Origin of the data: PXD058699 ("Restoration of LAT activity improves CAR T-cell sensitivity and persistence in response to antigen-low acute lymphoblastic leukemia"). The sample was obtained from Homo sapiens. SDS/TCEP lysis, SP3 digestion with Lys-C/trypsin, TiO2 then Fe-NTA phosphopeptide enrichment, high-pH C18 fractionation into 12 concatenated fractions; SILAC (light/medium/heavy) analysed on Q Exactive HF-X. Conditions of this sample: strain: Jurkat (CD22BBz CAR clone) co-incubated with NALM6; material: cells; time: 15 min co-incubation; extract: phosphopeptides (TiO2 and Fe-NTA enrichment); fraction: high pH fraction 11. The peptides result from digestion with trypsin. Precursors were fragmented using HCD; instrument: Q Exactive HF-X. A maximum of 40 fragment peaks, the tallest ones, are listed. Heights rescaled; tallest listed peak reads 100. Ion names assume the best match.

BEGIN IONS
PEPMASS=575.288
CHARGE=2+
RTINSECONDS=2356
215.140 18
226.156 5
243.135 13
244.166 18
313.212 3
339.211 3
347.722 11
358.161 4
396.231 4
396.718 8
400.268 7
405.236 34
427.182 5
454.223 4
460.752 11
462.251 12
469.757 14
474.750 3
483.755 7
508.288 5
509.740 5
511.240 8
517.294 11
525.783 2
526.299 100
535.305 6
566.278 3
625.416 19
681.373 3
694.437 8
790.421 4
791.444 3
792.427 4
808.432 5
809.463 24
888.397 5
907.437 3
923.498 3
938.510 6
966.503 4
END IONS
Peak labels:
244.166 y2
400.268 y3
625.416 y5
313.212 y5^2+
907.437 y7
454.223 y7^2+
243.135 b2
358.161 b3
226.156 y2-H2O
694.437 y6-H3PO4
347.722 y6-H3PO4^2+
809.463 y7-H3PO4
405.236 y7-H3PO4^2+
938.510 y8-H3PO4
469.757 y8-H3PO4^2+
509.740 y8-H2O^2+
427.182 b4-H3PO4
808.432 b7-H3PO4
888.397 b7-H2O
215.140 a2
526.299 parent-H3PO4^2+
566.278 parent-H2O^2+
Top candidate: LEDS(+79.97)PKRPK - high
Modified residues: phosphorylation on S4
Calculated monoisotopic mass: 1148.5591 Da
Explained intensity: 76%
Cleavages seen: 5 of 8
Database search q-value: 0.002
Protein match: Hepatoma-derived growth factor (HDGF, P51858)
Protein positions: 162-170
Species: Homo sapiens
Precursor neutral mass: 1148.561 Da
Peptide ends: one end was not made by the enzyme